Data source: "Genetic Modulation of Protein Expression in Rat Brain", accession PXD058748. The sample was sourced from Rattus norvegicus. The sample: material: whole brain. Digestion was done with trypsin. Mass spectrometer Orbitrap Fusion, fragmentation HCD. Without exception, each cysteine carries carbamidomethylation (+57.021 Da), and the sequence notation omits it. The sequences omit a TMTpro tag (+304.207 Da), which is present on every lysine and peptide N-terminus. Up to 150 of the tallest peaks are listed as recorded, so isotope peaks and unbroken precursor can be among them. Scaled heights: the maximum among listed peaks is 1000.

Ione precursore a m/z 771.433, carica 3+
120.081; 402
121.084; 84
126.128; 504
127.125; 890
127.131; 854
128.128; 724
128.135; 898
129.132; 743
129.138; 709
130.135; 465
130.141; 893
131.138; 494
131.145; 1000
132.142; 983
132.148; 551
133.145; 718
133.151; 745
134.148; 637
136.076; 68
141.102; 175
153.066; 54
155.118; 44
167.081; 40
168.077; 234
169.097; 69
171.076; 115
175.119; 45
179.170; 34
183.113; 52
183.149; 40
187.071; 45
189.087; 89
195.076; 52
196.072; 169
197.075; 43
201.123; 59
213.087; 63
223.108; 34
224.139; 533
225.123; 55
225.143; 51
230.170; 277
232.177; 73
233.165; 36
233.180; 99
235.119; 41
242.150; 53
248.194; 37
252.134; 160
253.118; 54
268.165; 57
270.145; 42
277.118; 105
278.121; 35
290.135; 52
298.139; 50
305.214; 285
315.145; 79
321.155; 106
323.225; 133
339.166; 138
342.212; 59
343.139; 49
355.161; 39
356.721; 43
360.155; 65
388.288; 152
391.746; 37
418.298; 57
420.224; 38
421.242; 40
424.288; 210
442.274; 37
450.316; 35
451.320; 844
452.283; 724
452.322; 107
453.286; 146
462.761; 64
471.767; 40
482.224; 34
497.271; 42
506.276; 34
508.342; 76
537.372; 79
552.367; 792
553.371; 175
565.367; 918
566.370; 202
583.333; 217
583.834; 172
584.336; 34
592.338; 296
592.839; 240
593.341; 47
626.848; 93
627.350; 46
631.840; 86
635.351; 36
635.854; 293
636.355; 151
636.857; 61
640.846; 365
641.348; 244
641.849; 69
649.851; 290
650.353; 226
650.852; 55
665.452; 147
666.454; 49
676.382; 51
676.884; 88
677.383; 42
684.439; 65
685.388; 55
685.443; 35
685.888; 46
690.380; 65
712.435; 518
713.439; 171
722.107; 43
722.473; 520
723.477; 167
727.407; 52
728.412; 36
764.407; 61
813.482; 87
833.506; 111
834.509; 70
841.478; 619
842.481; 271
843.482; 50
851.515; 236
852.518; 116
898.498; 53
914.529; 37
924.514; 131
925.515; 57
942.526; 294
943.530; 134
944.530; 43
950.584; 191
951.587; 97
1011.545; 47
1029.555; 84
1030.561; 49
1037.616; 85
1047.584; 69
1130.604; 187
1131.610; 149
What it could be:
1. FIFETSM[Oxidation]VSVEGLTK 90%
Modified residues: oxidation on M7
Bonds covered: 13 of 14
Protein match: Kalirin (Kalrn, P97924)
Protein positions: 129-143
Neutral mass: 2311.277 Da
Annotation: y1 = 451.320 | y2 = 552.367 | y3 = 665.452 | y4 = 722.473 | y5 = 851.515 | y6 = 950.584 | y7 = 1037.616 | b1 = 452.283 | b2 = 565.367 | b3 = 712.435 | b4 = 841.478 | b5 = 942.526 | b6 = 1029.555 | y5-18 = 833.506 | b5-18 = 924.514 | b6-18 = 1011.545 | a1 = 424.288 | a2 = 537.372 | a3 = 684.439 | a4 = 813.482 | a5 = 914.529 | internal TS-18 = 171.076 | internal EG = 187.071 | internal TS = 189.087 | internal FE = 277.118 | imm(F) = 120.081 | whole tag = 305.214 | tag reporter = 126.128 | tag reporter = 127.125 | tag reporter = 127.131 | tag reporter = 128.128 | tag reporter = 128.135 | tag reporter = 129.132 | tag reporter = 129.138 | tag reporter = 130.135 | tag reporter = 130.141 | tag reporter = 131.138 | tag reporter = 131.145 | tag reporter = 132.142 | tag reporter = 132.148 | tag reporter = 133.145 | tag reporter = 133.151 | tag reporter = 134.148 | imm(F)+i = 121.084 | internal FE+i = 278.121 | y1+i = 452.322 | b1+i = 453.286 | y2+i = 553.371 | b2+i = 566.370 | y3+i = 666.454 | a3+i = 685.443 | b3+i = 713.439 | y4+i = 723.477 | y5-18+i = 834.509 | b4+i = 842.481 | b4+2i = 843.482 | y5+i = 852.518 | b5-18+i = 925.515 | b5+i = 943.530 | b5+2i = 944.530 | y6+i = 951.587 | b6+i = 1030.561